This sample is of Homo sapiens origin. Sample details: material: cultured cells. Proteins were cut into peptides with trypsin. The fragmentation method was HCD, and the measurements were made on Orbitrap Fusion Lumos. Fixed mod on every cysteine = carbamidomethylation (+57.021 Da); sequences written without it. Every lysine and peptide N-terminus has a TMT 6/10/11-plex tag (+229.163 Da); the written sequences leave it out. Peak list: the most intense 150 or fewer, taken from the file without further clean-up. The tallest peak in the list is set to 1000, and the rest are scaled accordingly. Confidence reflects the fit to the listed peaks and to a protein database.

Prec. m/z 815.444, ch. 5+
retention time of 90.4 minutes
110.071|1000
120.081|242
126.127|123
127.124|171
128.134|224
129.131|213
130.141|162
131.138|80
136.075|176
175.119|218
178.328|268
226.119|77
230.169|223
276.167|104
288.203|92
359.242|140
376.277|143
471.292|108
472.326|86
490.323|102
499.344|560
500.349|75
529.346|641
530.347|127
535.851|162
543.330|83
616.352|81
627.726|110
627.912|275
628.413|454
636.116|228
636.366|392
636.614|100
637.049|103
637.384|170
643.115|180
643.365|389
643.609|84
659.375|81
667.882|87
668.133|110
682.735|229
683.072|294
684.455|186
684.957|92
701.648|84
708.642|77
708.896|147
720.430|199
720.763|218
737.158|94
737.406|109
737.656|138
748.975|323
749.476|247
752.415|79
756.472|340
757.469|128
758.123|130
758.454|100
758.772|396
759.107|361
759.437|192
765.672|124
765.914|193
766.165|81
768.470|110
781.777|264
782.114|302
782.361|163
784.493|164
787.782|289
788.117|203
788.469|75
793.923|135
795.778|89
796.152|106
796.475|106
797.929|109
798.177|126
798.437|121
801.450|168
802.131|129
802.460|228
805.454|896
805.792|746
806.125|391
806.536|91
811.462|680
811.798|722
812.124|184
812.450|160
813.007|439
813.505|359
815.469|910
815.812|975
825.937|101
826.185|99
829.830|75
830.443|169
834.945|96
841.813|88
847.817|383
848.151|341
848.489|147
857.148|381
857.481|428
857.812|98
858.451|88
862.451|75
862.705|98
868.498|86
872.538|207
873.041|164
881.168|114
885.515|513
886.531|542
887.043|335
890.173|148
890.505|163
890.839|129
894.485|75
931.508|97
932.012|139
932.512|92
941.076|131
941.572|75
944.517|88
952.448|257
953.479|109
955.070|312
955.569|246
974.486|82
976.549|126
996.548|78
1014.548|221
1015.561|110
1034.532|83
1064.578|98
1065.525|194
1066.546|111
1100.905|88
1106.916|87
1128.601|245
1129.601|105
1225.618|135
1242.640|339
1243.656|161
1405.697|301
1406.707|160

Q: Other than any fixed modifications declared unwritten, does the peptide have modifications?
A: Modifications to report: none.

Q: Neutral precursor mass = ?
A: Mass (neutral) 4072.184 Da, computed as (m/z − 1.00728) × 5.

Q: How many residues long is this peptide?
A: 33 amino acid residues.

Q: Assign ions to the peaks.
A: 110.071 -> immonium H, 120.081 -> immonium F, 126.127 -> reporter, 127.124 -> reporter, 128.134 -> reporter, 129.131 -> reporter, 130.141 -> reporter, 131.138 -> reporter, 136.075 -> immonium Y, 175.119 -> y1, 230.169 -> whole tag, 288.203 -> y2, 359.242 -> y3, 472.326 -> y4, 529.346 -> y5, 530.347 -> y5 13C, 535.851 -> b6(2+), 543.330 -> b3, 627.912 -> b8(2+), 628.413 -> y6, 637.049 -> b14(3+), 637.384 -> b14(3+) 13C, 682.735 -> b15(3+), 683.072 -> b15(3+) 13C, 684.455 -> b9(2+), 684.957 -> b9(2+) 13C, 720.430 -> b16(3+), 720.763 -> b16(3+) 13C, 748.975 -> b10(2+), 749.476 -> b10(2+) 13C, 756.472 -> y7, 757.469 -> y7 13C, 758.772 -> b17(3+), 759.107 -> b17(3+) 13C, 759.437 -> b17(3+) 13C2, 784.493 -> b11(2+), 787.782 -> b18(3+), 788.117 -> b18(3+) 13C, 811.462 -> b19(3+), 811.798 -> b19(3+) 13C, 813.007 -> b12(2+), 813.505 -> b12(2+) 13C, 857.148 -> b20(3+), 857.481 -> b20(3+) 13C, 857.812 -> b20(3+) 13C2, 885.515 -> y8, 886.531 -> b13(2+), 890.173 -> b21(3+), 890.505 -> b21(3+) 13C, 890.839 -> b21(3+) 13C2, 944.517 -> b22(3+), 955.070 -> b14(2+), 955.569 -> b14(2+) 13C, 996.548 -> y9-18, 1014.548 -> y9, 1128.601 -> y10, 1129.601 -> y10 13C, 1225.618 -> y11-17, 1242.640 -> y11, 1405.697 -> y12, 1406.707 -> y12 13C

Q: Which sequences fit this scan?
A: ALEAVKLAIEAGFHHIDSAHVYNNEEQVGLAIR
Est. probability: 99%
Other contenders: none in contention

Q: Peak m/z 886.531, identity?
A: At m/z 886.531: b13(2+), corresponding to the first 13 residues (ALEAVKLAIEAGF), charge 2+.

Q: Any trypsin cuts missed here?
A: Yes: after K6 (1 in all).